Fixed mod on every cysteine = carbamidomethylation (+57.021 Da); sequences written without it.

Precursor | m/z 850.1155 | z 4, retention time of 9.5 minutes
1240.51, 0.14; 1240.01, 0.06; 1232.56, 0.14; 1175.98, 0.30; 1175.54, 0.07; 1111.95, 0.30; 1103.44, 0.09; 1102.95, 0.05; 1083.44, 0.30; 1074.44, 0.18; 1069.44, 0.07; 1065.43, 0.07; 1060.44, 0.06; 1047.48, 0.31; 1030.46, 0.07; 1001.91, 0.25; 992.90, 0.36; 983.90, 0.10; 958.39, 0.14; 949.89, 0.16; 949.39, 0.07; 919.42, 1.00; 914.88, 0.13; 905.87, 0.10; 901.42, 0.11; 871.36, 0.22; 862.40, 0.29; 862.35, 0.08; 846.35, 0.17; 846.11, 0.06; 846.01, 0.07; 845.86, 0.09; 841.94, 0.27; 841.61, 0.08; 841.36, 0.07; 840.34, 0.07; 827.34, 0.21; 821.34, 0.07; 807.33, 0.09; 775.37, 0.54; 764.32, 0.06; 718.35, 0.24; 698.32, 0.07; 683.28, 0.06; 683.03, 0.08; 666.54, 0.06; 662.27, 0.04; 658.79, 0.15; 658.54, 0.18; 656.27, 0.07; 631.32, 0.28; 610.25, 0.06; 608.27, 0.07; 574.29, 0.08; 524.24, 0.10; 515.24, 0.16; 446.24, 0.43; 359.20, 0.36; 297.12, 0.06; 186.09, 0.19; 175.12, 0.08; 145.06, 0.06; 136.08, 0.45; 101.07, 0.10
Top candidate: GSSTGQSSSHGQHGSGSSQSSSYGQQGSGSGQSPSR
ID confidence: confident
PTMs: none | Molecular formula: C129H201N49O60 | Theoretical neutral mass: 3396.4183 Da | Precursor error: +4.3 ppm | Bonds covered: 18 of 35 | Organism: Homo sapiens | Order not shown by the fragments: G1-S2, S3-S18, P34-S35
Annotated peaks: 101.07 is imm. Q | 136.08 is imm. Y | 145.06 is b2 | 175.12 is y1 | 186.09 is GQ internal | 359.20 is y3 | 446.24 is y4 | 515.24 is y11-H2O^2 | 524.24 is y11^2 | 574.29 is y5 | 608.27 is y13-NH3^2 | 610.25 is b20^3 | 631.32 is y6 | 698.32 is y14^2 | 718.35 is y7 | 775.37 is y8 | 807.33 is b18^2 | 845.86 is parent-NH3^4 | 846.01 is b27^3 | 846.11 is parent-NH3^4 iso1 | 846.35 is b27^3 iso1 | 862.35 is b19-H2O^2 | 862.40 is y9 | 871.36 is b19^2 | 901.42 is y10-H2O | 905.87 is b20-H2O^2 | 914.88 is b20^2 | 919.42 is y10 | 949.39 is b21-H2O^2 | 949.89 is b21-NH3^2 | 958.39 is b21^2 | 992.90 is b22-H2O^2 | 1001.91 is b22^2 | 1030.46 is y11-NH3 | 1047.48 is y11 | 1074.44 is b23-H2O^2 | 1083.44 is b23^2 | 1102.95 is b24-H2O^2 | 1103.44 is b24-NH3^2 | 1111.95 is b24^2 | 1175.54 is y12 | 1175.98 is b25^2 | 1232.56 is y13 | 1240.01 is b26^2 | 1240.51 is b26^2 iso1

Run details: The sample originates from Homo sapiens. The technique used to fragment the peptides was HCD.